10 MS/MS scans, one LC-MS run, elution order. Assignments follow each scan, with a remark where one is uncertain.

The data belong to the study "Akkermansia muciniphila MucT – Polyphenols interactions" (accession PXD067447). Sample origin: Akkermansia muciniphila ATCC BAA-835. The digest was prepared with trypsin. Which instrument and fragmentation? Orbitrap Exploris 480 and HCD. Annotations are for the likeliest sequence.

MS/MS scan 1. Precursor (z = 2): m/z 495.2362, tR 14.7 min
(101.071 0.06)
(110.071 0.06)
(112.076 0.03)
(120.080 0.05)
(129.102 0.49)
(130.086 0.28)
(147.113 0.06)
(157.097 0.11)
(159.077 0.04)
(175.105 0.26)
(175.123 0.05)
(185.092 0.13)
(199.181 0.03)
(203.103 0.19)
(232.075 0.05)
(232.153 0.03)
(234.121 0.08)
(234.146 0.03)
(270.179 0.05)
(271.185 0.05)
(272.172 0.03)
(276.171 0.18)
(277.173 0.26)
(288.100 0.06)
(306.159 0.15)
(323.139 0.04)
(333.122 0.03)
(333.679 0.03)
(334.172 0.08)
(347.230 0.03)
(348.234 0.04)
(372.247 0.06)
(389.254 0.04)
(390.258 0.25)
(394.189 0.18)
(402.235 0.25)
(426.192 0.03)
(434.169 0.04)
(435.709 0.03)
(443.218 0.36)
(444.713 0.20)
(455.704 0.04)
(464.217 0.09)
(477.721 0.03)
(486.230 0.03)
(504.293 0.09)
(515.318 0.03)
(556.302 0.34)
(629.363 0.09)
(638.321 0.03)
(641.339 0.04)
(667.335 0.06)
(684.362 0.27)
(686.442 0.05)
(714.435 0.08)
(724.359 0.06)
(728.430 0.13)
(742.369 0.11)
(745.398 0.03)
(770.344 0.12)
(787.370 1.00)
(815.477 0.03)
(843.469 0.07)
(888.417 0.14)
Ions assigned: Q immonium at 101.071 | H immonium at 110.071 | a2 at 175.105 | b2-H2O at 185.092 | b2 at 203.103 | int(CQ) at 232.075 | b3-H2O at 288.100 | y2 at 306.159 | int(TCQ) at 333.122 | y5-NH3^2+ at 334.172 | y6^2+ at 394.189 | y3-NH3 at 426.192 | b4 at 434.169 | y7-H2O^2+ at 435.709 | y3 at 443.218 | y7^2+ at 444.713 | precursor-H2O^2+ at 486.230 | y4 at 556.302 | y5-NH3 at 667.335 | y5 at 684.362 | y6-NH3 at 770.344 | y6 at 787.370 | y7 at 888.417
Rank 1: TTCQLHMR
Est. probability: 0.99
Runners-up: -
Theoretical neutral mass: 988.4583 Da; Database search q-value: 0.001; Cleavage: one end was not made by the enzyme

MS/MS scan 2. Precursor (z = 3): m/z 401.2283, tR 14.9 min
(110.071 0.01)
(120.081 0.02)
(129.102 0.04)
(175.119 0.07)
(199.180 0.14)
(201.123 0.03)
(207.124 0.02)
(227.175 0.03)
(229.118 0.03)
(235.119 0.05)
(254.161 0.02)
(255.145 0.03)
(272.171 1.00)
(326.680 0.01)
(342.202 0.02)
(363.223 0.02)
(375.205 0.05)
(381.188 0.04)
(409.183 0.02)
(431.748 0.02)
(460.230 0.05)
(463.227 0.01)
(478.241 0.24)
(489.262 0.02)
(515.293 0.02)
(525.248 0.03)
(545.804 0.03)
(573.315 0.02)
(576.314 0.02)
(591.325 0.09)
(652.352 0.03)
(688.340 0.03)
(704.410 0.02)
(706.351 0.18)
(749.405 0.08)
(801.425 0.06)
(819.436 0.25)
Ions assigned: H immonium at 110.071 | y1 at 175.119 | b5 at 591.325
Rank 1: KELGYVHTVR
Est. probability: 0.30
Runners-up: -

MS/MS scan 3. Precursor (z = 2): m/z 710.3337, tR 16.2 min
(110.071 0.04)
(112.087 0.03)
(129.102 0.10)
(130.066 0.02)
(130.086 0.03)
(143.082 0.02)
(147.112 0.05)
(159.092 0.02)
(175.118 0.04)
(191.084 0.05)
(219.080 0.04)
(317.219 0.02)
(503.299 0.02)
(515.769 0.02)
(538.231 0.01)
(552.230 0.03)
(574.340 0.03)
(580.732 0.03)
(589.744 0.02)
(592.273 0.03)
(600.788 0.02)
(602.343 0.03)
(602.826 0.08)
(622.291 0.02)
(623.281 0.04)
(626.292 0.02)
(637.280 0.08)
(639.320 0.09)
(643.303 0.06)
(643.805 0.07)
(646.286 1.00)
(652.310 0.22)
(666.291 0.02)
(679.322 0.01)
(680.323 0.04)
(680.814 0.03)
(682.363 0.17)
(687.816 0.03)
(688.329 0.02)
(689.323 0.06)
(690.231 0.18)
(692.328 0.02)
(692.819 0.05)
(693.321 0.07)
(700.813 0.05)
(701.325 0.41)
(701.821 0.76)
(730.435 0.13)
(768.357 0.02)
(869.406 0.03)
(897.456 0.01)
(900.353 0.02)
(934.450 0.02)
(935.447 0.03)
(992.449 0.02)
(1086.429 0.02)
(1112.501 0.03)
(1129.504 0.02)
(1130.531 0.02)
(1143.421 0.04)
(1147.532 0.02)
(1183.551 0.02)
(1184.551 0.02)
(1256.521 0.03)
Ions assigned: H immonium at 110.071 | R-NH3 immonium at 112.087 | W immonium at 159.092 | a2 at 191.084 | b2 at 219.080 | y10-NH3^2+ at 592.273 | y10^2+ at 600.788 | b11^2+ at 643.303 | b11^2+ isotope at 643.805 | y5 at 682.363 | precursor-H2O^2+ at 700.813 | y6-NH3 at 768.357 | y7-NH3 at 869.406 | b9 at 992.449 | y9-NH3 at 1112.501 | b10 at 1129.504 | y10-NH3 at 1183.551 | y10-NH3 isotope at 1184.551
Rank 1: SMAGWTCRVHRD at M+1
Est. probability: 0.65
Runners-up: -

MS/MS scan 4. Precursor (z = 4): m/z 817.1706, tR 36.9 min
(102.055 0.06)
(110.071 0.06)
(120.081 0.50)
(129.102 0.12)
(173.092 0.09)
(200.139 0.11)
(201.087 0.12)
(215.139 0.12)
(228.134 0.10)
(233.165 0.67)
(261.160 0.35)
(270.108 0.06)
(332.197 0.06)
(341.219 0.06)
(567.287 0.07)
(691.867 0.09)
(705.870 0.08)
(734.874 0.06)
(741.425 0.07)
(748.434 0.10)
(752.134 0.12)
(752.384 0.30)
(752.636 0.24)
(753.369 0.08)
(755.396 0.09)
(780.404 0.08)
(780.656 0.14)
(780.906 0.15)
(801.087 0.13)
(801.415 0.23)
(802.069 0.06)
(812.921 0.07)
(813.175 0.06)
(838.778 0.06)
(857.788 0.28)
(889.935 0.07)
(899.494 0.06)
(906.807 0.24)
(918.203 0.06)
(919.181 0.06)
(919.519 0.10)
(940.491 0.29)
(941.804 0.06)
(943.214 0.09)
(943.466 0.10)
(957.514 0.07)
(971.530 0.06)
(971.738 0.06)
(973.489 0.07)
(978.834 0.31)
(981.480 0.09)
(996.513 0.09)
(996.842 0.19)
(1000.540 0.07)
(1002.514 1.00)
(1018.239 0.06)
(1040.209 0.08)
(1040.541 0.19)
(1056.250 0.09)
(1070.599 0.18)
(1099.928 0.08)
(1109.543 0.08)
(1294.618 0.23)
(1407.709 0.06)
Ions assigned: E immonium at 102.055 | H immonium at 110.071 | F immonium at 120.081 | a2 at 233.165 | b2 at 261.160 | b3 at 332.197 | y27^4+ at 752.134 | y27^4+ isotope at 752.384 | y27^4+ 2nd isotope at 752.636 | y12^2+ at 753.369 | y20^3+ at 755.396 | y28^4+ at 780.404 | y28^4+ isotope at 780.656 | y28^4+ 2nd isotope at 780.906 | y21^3+ at 801.087 | y13-NH3^2+ at 801.415 | precursor-NH3^4+ at 812.921 | precursor-NH3^4+ isotope at 813.175 | y22^3+ at 838.778 | y23^3+ at 857.788 | y24^3+ at 906.807 | y25^3+ at 940.491 | y26^3+ at 978.834 | b9 at 1002.514 | y28^3+ at 1040.209 | y28^3+ isotope at 1040.541
Rank 1: FLADTFGLHSLSTGSLLRREVESC[Propionamide]TELGR
Est. probability: 0.30
Runners-up: -

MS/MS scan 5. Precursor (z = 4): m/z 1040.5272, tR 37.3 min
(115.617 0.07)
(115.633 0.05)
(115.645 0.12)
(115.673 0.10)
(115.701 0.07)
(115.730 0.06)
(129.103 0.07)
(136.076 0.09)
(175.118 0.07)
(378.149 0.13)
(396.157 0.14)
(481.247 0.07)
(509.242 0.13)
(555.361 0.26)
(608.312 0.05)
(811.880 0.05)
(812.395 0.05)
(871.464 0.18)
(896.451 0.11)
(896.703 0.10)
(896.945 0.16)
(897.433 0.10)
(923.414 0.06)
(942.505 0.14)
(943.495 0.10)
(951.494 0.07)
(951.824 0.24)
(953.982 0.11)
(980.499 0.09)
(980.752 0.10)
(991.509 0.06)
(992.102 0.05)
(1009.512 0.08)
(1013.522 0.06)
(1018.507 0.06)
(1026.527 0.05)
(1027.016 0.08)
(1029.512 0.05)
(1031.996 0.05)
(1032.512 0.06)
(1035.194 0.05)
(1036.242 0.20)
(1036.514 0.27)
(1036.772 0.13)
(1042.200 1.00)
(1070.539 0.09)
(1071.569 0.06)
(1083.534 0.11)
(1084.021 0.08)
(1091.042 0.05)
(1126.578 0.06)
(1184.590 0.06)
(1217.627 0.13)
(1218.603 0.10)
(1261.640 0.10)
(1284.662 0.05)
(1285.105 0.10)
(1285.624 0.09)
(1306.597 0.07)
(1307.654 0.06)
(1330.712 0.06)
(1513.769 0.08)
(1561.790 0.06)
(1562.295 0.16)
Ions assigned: Y immonium at 136.076 | y1 at 175.118 | b3-H2O at 378.149 | b3 at 396.157 | a4 at 481.247 | b4 at 509.242 | y5 at 555.361 | b5 at 608.312 | y9 at 871.464 | b8 at 923.414 | y10 at 942.505 | b9 at 1036.514 | y12 at 1217.627 | y25-H2O^2+ at 1261.640 | y13 at 1330.712 | y31^2+ at 1561.790 | y31^2+ isotope at 1562.295
Rank 1: MTYLVEEGLPPDTATASHLESTKADGILFQAGGSDPVALR at M+1
Est. probability: 0.90
Runners-up: -
Theoretical neutral mass: 4157.0627 Da; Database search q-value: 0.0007

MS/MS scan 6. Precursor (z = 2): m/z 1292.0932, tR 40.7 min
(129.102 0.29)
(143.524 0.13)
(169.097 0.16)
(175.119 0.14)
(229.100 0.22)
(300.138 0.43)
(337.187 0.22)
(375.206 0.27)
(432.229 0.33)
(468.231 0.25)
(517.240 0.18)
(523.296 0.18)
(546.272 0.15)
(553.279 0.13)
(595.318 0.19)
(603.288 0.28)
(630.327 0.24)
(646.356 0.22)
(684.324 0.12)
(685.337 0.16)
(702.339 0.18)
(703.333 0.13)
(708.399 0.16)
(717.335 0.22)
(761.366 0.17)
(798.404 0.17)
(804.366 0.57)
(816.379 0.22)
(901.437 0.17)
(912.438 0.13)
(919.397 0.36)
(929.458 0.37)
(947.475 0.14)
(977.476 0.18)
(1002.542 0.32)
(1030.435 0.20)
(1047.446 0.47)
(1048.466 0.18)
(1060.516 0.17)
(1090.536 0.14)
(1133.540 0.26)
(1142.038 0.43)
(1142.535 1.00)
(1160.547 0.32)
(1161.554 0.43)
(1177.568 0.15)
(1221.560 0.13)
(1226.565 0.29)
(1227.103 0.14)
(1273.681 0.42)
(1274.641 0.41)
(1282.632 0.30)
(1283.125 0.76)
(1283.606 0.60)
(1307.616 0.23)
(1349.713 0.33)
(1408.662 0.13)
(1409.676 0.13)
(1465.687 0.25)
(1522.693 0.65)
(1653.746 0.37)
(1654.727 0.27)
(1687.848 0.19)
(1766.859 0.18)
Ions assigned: y1-H2O at 129.102 | int(PA) at 169.097 | b2 at 229.100 | b3 at 300.138 | int(PAPA) at 337.187 | y3 at 375.206 | y4 at 432.229 | b5 at 468.231 | int(PASFN) at 517.240 | y5 at 546.272 | y6 at 603.288 | int(PASFNL) at 630.327 | b7-H2O at 684.324 | b7 at 702.339 | y7 at 717.335 | y8 at 804.366 | b8 at 816.379 | b9-NH3 at 912.438 | y9 at 919.397 | b9 at 929.458 | y10-NH3 at 1030.435 | y10 at 1047.446 | b10 at 1060.516 | y22^2+ at 1142.038 | y11-H2O at 1142.535 | y11 at 1160.547 | y11 isotope at 1161.554 | y23^2+ at 1177.568 | y12 at 1307.616 | y13 at 1408.662 | y13 isotope at 1409.676 | y14 at 1465.687 | y15 at 1522.693 | y16 at 1653.746
Rank 1: MPAPASFNLMGGTFIQDSNGNGPMK at M+1
Est. probability: 0.99
Runners-up: -
Theoretical neutral mass: 2581.1764 Da; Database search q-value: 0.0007

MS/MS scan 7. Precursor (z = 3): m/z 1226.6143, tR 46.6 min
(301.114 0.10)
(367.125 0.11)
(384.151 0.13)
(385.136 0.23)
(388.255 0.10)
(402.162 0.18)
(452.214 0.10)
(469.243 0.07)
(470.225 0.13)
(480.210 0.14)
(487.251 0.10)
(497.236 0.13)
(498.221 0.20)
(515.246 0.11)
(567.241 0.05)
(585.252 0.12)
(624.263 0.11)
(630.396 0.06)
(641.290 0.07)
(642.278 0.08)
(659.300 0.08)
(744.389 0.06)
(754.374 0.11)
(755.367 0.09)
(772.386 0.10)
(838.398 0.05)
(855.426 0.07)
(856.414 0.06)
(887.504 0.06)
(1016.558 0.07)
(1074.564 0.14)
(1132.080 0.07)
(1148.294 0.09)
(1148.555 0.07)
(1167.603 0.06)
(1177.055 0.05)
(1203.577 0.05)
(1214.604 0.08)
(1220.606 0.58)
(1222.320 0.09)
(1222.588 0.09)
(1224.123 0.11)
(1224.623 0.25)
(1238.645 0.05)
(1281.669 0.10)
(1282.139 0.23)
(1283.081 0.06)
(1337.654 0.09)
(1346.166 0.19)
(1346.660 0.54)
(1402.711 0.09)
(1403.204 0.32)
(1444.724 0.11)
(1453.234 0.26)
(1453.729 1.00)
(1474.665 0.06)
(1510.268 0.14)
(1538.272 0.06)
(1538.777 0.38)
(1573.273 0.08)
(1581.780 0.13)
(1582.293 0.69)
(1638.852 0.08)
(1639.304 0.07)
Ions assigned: b3 at 301.114 | b4-H2O at 384.151 | b4-NH3 at 385.136 | y4 at 388.255 | b4 at 402.162 | b5-H2O at 497.236 | b5-NH3 at 498.221 | b5 at 515.246 | b6-NH3 at 585.252 | y6 at 630.396 | b7-H2O at 641.290 | b7-NH3 at 642.278 | b7 at 659.300 | b8-H2O at 754.374 | b8-NH3 at 755.367 | b8 at 772.386 | b9-H2O at 855.426 | b9-NH3 at 856.414 | y8 at 887.504 | y19^2+ at 1074.564 | y20^2+ at 1132.080 | y21^2+ at 1167.603 | precursor-H2O^3+ at 1220.606 | y22^2+ at 1224.623 | y23^2+ at 1282.139 | y24-H2O^2+ at 1337.654 | y24^2+ at 1346.660 | y25^2+ at 1403.204 | y26-H2O^2+ at 1444.724 | y26^2+ at 1453.729 | y27^2+ at 1510.268 | y28^2+ at 1538.777 | y29-H2O^2+ at 1573.273 | y29^2+ at 1582.293 | y30^2+ at 1638.852
Rank 1: QGDTISGITIEDNADDLFTEQ[Deamidated]ADRIAAWNKALGK
Est. probability: 0.45
Runners-up: -

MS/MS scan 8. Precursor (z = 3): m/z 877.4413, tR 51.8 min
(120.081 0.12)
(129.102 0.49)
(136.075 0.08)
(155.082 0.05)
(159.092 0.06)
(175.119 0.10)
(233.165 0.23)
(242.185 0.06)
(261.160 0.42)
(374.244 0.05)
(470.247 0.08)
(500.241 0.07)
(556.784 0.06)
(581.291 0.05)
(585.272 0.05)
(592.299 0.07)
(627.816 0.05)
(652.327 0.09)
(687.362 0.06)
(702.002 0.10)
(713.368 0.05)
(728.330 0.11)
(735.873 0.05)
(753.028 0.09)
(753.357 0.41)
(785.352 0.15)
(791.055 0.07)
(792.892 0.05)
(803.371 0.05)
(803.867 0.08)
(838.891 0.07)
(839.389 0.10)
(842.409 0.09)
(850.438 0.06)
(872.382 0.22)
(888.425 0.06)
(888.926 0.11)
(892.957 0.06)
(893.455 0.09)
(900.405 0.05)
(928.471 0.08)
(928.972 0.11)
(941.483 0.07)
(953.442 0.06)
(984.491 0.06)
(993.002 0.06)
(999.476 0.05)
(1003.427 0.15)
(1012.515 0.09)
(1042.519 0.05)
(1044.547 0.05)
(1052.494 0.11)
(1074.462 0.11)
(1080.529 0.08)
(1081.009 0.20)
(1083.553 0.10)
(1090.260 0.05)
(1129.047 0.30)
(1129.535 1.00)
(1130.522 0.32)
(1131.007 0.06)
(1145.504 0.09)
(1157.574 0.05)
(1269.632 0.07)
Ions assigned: F immonium at 120.081 | y1 at 175.119 | a2 at 233.165 | b2 at 261.160 | b3 at 374.244 | y4 at 500.241 | int(PGPTEV) at 581.291 | y6 at 728.330 | y22^3+ at 753.028 | y7 at 785.352 | y15^2+ at 803.371 | y15^2+ isotope at 803.867 | y16^2+ at 838.891 | y16^2+ isotope at 839.389 | y8 at 872.382 | y17^2+ at 888.425 | y17^2+ isotope at 888.926 | y9 at 1003.427 | y10 at 1074.462 | y22^2+ at 1129.047 | y11 at 1145.504
Rank 1: LFIPGPTEVAPEVLAAMSGPMMGHR and a sodium ion in place of a proton (+21.982 Da), position not fixed by the fragments
Est. probability: 0.90
Runners-up: -

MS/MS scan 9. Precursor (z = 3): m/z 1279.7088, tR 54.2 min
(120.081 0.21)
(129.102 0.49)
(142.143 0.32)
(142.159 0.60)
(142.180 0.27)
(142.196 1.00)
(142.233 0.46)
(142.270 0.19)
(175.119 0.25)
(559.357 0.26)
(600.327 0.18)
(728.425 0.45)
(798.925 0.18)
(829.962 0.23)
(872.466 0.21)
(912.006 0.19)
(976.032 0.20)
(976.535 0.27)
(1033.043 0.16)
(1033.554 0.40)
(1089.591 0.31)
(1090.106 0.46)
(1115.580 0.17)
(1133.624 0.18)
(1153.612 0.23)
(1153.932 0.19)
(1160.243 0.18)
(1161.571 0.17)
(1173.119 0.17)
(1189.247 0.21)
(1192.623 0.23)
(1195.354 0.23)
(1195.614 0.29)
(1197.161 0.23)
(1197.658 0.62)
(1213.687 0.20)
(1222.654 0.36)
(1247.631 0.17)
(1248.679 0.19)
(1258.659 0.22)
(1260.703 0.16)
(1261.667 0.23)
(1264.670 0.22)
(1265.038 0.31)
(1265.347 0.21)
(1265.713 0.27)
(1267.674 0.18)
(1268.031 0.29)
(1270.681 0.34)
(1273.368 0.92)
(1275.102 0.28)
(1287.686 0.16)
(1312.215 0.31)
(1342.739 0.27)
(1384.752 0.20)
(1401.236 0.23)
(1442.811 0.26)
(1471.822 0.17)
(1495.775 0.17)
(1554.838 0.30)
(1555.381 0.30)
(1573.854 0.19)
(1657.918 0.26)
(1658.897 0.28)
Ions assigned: y1 at 175.119 | y5 at 559.357 | b5 at 600.327 | b6 at 728.425 | b14^2+ at 798.925 | y15^2+ at 829.962 | b16^2+ at 912.006 | b17^2+ at 976.032 | b17^2+ isotope at 976.535 | b18^2+ at 1033.043 | b19^2+ at 1089.591 | b21^2+ at 1197.161 | b21^2+ isotope at 1197.658 | y11 at 1213.687 | precursor-H2O^3+ at 1273.368 | b23^2+ at 1312.215 | y12 at 1342.739 | y25^2+ at 1384.752 | b13 at 1495.775 | y28^2+ at 1554.838 | b28-H2O^2+ at 1573.854 | y15 at 1658.897
Rank 1: RQLAMKPGWEGLQTLLQNISKTQ[Deamidated]NNAELLLTGLR at M+1
Est. probability: 0.35
Runners-up: RQLAMKPGWEGLQTLLQNISKTQNNAELLLTGLR at M+2 0.25; RQLAMKPGWEGLQTLLQN[Deamidated]ISKTQNNAELLLTGLR at M+1 0.20

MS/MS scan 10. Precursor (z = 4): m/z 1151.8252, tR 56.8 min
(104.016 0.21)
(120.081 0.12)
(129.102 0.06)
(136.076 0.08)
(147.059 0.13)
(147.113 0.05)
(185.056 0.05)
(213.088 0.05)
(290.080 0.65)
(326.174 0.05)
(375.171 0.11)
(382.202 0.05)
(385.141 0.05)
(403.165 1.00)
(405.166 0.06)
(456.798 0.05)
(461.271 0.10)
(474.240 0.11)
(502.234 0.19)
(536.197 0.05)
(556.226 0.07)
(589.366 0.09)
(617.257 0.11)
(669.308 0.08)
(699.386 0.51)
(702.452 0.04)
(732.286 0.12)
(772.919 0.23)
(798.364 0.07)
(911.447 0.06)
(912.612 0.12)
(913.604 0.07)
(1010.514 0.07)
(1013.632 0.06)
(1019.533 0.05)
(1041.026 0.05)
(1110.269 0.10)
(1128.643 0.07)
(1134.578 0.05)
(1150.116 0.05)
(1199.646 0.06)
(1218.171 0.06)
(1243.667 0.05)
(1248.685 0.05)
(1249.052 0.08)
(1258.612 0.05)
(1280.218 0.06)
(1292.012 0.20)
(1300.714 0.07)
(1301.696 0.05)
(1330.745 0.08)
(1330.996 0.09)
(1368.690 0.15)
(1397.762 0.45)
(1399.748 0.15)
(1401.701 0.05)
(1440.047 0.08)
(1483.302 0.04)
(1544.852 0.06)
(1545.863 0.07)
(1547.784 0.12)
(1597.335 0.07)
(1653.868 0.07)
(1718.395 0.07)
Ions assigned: F immonium at 120.081 | y1-H2O at 129.102 | Y immonium at 136.076 | a1 at 147.059 | y1 at 147.113 | int(DP) at 213.088 | b2 at 290.080 | a3 at 375.171 | b3 at 403.165 | y9^2+ at 456.798 | y5 at 461.271 | a4 at 474.240 | b4 at 502.234 | int(NEYE) at 536.197 | y6 at 589.366 | b5 at 617.257 | y14^2+ at 699.386 | y7 at 702.452 | b6 at 732.286 | y15^2+ at 772.919 | y10 at 1013.632 | y13 at 1300.714 | y14 at 1397.762
Rank 1: C[Propionamide]DLVDDPDLLELVEMEIRELLNEYEFPGDDTPIIKGSAVK
Est. probability: 0.40
Runners-up: -